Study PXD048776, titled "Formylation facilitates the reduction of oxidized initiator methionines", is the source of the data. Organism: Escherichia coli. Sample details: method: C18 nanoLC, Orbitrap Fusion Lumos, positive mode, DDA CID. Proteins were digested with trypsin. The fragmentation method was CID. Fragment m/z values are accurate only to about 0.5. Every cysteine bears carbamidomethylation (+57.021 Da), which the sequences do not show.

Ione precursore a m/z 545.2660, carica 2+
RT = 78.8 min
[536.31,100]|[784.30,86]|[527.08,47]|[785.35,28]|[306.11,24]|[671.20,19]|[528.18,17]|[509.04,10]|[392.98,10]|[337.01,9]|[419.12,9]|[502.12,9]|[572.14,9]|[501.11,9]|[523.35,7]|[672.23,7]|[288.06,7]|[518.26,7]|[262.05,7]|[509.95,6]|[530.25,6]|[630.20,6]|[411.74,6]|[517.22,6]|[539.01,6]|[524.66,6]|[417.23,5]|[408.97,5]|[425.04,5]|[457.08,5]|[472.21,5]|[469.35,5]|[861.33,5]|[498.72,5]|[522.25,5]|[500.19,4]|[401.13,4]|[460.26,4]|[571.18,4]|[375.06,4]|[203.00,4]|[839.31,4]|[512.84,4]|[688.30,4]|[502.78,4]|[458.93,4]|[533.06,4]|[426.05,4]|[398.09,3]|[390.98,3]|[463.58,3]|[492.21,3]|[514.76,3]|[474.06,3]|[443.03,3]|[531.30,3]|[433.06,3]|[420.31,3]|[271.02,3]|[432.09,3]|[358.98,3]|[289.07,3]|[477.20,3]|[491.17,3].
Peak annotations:
| m/z | ion |
|---|---|
| 288.06 | b2-H2O |
| 306.11 | b2 |
| 392.98 | y6²⁺ |
| 401.13 | b3-H2O |
| 419.12 | b3 |
| 420.31 | b3+i |
| 457.08 | y3 |
| 500.19 | b4-H2O |
| 502.12 | y7²⁺ |
| 518.26 | b4 |
| 536.31 | precursor-H2O²⁺ |
| 572.14 | y4 |
| 671.20 | y5 |
| 672.23 | y5+i |
| 784.30 | y6 |
| 785.35 | y6+i |
Peptide call: SW[Dioxidation]LVDYFK
Confidence in the match: 90%
Next best: n/a
Modified residues: dioxidation on W2 | Chemical formula: C53H72N10O15 | Calculated mass: 1088.5179 Da | Precursor error: -0.4 ppm | Explained intensity: 55% | Cleavages seen: 5 of 7 | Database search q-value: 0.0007 | From protein: Quinone-dependent D-lactate dehydrogenase (dld, P06149) | Observed mass: 1088.517 Da